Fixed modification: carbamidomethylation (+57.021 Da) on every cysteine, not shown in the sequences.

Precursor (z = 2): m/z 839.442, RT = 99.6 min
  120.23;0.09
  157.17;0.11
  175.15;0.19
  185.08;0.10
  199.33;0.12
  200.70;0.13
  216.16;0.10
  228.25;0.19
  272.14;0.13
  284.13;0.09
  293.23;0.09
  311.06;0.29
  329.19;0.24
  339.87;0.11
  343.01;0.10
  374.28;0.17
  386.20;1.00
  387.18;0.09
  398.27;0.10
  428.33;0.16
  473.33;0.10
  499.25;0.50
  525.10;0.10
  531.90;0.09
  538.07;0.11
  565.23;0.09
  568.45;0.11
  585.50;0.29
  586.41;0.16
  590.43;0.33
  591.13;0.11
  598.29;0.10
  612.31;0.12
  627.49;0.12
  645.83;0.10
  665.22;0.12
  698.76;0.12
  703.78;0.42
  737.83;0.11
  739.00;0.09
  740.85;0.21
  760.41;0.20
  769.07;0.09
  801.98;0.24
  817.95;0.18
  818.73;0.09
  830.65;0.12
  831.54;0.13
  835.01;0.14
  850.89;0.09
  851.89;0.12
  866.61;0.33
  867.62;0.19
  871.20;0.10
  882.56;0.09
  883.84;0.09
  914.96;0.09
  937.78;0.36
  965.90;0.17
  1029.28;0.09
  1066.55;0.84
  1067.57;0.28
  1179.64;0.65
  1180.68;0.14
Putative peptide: [+43.0058]-DLGGLIEAYTEVAKR (good)
Molecular formula: C73H120N20O25
Theoretical neutral mass: 1676.8733 Da
Matched intensity: 55%
Backbone bonds with an ion: 11 of 14
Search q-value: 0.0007
From protein: Phosphoribosylaminoimidazole-succinocarboxamide synthase (purC, B7L1X6)
Protein positions: 231-245
Fragment matches:
  120.23;0.09 ?
  157.17;0.11 y1-H2O
  175.15;0.19 y1
  185.08;0.10 ?
  199.33;0.12 ?
  200.70;0.13 ?
  216.16;0.10 ?
  228.25;0.19 ?
  272.14;0.13 b2
  284.13;0.09 ?
  293.23;0.09 ?
  311.06;0.29 ?
  329.19;0.24 b3
  339.87;0.11 ?
  343.01;0.10 ?
  374.28;0.17 y3
  386.20;1.00 b4
  387.18;0.09 b4 13C
  398.27;0.10 ?
  428.33;0.16 ?
  473.33;0.10 y4
  499.25;0.50 b5
  525.10;0.10 ?
  531.90;0.09 ?
  538.07;0.11 ?
  565.23;0.09 ?
  568.45;0.11 ?
  585.50;0.29 ?
  586.41;0.16 ?
  590.43;0.33 y10^2
  591.13;0.11 ?
  598.29;0.10 ?
  612.31;0.12 b6
  627.49;0.12 ?
  645.83;0.10 ?
  665.22;0.12 ?
  698.76;0.12 ?
  703.78;0.42 y13^2
  737.83;0.11 ?
  739.00;0.09 ?
  740.85;0.21 ?
  760.41;0.20 y14^2
  769.07;0.09 ?
  801.98;0.24 ?
  817.95;0.18 ?
  818.73;0.09 ?
  830.65;0.12 precursor-H2O^2
  831.54;0.13 ?
  835.01;0.14 ?
  850.89;0.09 ?
  851.89;0.12 ?
  866.61;0.33 y7
  867.62;0.19 y7 13C
  871.20;0.10 ?
  882.56;0.09 ?
  883.84;0.09 ?
  914.96;0.09 ?
  937.78;0.36 y8
  965.90;0.17 ?
  1029.28;0.09 ?
  1066.55;0.84 y9
  1067.57;0.28 y9 13C
  1179.64;0.65 y10
  1180.68;0.14 y10 13C

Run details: The specimen is from Methylorubrum extorquens PA1. Digestion of the proteins employed trypsin. Data were collected with HCD fragmentation on Orbitrap Fusion. Low-resolution MS/MS; allow 0.5 m/z on fragment masses.